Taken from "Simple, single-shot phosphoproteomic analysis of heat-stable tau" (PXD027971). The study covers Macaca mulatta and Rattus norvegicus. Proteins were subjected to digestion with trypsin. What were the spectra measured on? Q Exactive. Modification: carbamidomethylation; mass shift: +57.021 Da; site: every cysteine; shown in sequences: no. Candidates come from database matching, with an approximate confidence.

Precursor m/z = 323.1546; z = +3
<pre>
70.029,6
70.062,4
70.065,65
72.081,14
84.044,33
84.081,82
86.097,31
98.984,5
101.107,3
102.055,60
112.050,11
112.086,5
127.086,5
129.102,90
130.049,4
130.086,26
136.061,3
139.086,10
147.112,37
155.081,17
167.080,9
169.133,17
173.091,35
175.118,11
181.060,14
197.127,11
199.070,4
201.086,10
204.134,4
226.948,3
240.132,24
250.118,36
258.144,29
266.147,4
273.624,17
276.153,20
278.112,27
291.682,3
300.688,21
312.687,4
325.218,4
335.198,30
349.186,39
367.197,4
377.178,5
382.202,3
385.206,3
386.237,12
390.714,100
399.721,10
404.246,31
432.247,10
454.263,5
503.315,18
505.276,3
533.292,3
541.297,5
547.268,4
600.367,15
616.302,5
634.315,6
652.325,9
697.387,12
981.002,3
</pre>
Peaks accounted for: 147.11: y1 +K; 276.15: y2 +E; 404.25: y3 +K; 503.32: y4 +V; 600.37: y5 +P; 300.69: y5^2; 201.09: b2 +AE; 129.10: y1-H2O; 130.09: y1-NH3; 258.14: y2-H2O; 386.24: y3-H2O; 291.68: y5-H2O^2; 335.20: y6-H3PO4^2; 399.72: y7-H3PO4^2; 173.09: a2; 325.22: PVK internal; 454.26: PVKE internal; 70.07: immonium P; 72.08: immonium V; 84.04: immonium E-H2O; 84.08: immonium K-NH3; 101.11: immonium K; 102.06: immonium E
Matches:
#1 AES[Phospho]PVKEK: 0.99
Molecular formula: C38H67N10O17P | Error: -0.4 ppm | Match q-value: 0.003 | Protein: Neurofilament medium polypeptide (Nefm, P12839) | Residues whose order the peaks leave open: A1-E2